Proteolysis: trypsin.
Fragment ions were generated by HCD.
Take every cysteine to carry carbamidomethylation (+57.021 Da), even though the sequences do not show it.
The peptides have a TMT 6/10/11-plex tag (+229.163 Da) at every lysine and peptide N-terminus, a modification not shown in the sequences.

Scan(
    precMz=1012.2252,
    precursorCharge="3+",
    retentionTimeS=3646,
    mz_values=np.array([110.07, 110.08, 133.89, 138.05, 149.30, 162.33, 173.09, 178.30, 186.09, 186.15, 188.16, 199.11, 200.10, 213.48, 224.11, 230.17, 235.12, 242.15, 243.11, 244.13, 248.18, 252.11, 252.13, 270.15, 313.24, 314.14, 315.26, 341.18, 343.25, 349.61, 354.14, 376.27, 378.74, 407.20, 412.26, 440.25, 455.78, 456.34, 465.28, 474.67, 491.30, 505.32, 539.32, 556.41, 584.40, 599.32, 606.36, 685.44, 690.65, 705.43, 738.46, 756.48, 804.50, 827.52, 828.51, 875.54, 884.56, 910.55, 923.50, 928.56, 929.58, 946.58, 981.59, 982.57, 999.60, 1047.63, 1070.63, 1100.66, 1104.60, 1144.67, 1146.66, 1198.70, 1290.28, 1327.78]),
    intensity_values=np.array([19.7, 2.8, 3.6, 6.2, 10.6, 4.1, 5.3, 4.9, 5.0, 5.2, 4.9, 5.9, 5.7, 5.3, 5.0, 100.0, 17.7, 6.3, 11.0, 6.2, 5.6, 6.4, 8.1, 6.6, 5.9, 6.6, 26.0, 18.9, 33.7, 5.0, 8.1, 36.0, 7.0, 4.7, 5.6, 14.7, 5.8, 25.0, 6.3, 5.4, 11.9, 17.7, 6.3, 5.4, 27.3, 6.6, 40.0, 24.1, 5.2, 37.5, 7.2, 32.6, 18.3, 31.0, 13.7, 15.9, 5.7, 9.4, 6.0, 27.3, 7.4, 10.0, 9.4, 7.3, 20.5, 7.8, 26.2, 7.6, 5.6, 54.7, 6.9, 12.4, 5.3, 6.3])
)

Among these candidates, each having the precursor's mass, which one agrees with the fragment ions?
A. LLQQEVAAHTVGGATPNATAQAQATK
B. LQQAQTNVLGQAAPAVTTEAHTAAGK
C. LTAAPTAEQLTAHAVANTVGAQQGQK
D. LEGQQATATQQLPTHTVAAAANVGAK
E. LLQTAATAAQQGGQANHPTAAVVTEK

The answer is E, LLQTAATAAQQGGQANHPTAAVVTEK.

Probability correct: 99%
Fragment matches:
110.07	imm. H
173.09	internal-TA
186.09	internal-QG
199.11	internal-PT
200.10	internal-AQ
224.11	internal-NH-CO
230.17	cleaved tag
235.12	internal-HP
242.15	internal-LQ
243.11	internal-QGG
244.13	internal-TAA
252.11	internal-NH
252.13	internal-PTA-H2O
270.15	internal-PTA
315.26	a1
341.18	internal-PTAA
343.25	b1
376.27	y1
440.25	internal-PTAAV
456.34	b2
505.32	y2
539.32	internal-PTAAVV
584.40	b3
606.36	y3
685.44	b4
705.43	y4
756.48	b5
804.50	y5
827.52	b6
875.54	y6
910.55	b7-H2O
928.56	b7
946.58	y7
981.59	b8-H2O
982.57	b8-NH3
999.60	b8
1047.63	y8
1070.63	b9
1144.67	y9
1198.70	b10